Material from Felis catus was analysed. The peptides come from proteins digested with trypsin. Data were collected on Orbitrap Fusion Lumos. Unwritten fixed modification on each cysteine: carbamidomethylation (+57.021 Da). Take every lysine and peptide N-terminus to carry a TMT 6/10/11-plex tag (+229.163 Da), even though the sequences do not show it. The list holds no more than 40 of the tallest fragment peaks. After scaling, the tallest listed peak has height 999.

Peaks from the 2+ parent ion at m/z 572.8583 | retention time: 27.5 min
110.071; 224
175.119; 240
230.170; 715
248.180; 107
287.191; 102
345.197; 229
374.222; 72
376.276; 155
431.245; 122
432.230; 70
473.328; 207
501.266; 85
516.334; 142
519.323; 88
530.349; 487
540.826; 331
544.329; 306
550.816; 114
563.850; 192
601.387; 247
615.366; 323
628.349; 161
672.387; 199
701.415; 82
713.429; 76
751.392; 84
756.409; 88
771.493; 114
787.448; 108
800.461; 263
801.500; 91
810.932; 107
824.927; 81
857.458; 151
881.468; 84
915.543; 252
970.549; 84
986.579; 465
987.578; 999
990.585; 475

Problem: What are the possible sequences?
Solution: GSGLAGPK
Probability: 0.99

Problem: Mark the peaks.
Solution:
  376.276 y1
  473.328 y2
  530.349 y3
  601.387 y4
  771.493 y6
  287.191 b1
  374.222 b2
  431.245 b3
  544.329 b4
  615.366 b5
  672.387 b6
  516.334 a4
  563.850 prec-H2O²⁺
  230.170 whole tag

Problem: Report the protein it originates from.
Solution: Wiskott-Aldrich syndrome protein family member (WASF2, A0ABI8ANI2), residues 284 to 291.

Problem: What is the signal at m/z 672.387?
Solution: You are looking at b6 at m/z 672.387, which corresponds to the first 6 residues (GSGLAG), charge 1+.

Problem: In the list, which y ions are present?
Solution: y1, y2, y3, y4 and y6.

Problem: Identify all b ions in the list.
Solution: b1, b2, b3, b4, b5 and b6.